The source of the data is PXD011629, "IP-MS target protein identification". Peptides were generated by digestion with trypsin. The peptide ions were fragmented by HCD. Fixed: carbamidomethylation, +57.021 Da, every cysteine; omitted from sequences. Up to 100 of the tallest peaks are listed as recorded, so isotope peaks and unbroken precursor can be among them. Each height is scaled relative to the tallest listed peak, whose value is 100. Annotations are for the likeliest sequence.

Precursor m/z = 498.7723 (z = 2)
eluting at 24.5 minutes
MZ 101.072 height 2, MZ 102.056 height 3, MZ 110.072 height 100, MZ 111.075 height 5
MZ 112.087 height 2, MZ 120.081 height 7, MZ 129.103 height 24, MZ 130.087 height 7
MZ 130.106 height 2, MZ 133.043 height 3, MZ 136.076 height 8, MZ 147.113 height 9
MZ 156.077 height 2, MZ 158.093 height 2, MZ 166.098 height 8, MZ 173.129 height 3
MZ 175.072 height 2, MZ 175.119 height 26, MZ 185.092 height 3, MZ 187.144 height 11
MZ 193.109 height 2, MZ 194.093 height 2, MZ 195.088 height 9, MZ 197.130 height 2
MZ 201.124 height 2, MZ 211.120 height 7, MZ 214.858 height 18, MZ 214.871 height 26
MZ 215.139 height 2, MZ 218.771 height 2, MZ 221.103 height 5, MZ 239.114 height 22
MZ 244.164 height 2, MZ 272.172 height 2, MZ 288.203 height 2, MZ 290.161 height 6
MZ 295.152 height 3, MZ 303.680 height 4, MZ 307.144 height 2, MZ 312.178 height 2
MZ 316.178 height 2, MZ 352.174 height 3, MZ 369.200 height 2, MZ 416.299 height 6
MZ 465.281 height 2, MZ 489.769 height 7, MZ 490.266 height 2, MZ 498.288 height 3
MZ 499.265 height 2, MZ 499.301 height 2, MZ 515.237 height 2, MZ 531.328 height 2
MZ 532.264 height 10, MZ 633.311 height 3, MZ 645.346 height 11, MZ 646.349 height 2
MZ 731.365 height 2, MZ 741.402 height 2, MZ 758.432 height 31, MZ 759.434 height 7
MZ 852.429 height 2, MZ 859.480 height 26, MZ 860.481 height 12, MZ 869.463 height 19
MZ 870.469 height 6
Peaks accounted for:
  110.07 immonium H
  758.43 y_6
  175.12 y_1
  859.48 y_7
  239.11 b_2
  860.48 y_7 isotope
  645.35 y_5
  187.14 int(TL-CO)
  532.26 y_4
  195.09 int(GH)
  136.08 immonium Y
  759.43 y_6 isotope
  489.77 p-H2O++
  211.12 a_2
  111.08 immonium H isotope
  221.10 b_2-H2O
  295.15 y_2-NH3
  352.17 y_3-NH3
  158.09 y_1-NH3
  215.14 int(TL)
  465.28 b_4
  515.24 y_4-NH3
  369.20 y_3
  646.35 y_5 isotope
  312.18 y_2
  741.40 y_6-NH3
  112.09 immonium R-NH3
  490.27 p-H2O++ isotope
  197.13 int(TL-H2O)
Ranked matches:
* HTLLYGHR: secure, 99%
Mods: none
Monoisotopic mass: 995.5301 Da
Precursor mass error: -0.1 ppm
Matched intensity: 63%
Residues whose order the peaks leave open: none